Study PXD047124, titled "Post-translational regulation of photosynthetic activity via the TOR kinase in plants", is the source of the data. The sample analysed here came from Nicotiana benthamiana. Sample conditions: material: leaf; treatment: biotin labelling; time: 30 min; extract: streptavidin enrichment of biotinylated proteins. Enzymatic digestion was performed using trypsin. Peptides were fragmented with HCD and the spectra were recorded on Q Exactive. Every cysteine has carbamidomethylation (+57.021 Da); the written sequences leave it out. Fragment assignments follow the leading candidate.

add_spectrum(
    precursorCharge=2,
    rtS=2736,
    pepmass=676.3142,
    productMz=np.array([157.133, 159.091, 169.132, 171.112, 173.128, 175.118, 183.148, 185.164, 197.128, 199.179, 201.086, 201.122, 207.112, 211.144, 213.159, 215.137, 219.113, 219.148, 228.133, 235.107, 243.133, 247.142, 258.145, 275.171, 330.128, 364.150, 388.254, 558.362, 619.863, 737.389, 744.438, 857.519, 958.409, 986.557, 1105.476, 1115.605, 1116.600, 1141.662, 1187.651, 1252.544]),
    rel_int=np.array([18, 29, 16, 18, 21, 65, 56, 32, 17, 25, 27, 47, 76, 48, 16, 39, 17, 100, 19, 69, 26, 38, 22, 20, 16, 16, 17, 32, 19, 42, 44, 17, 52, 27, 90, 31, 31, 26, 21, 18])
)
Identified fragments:
y7 958.409
y8 +F 1105.476
y9 +F 1252.544
b2 +VF 247.142
a2 219.148
immonium W 159.091
Assignment: VFFDW(diox)SDYLK, probability 0.35
Observed mass: 1350.614 Da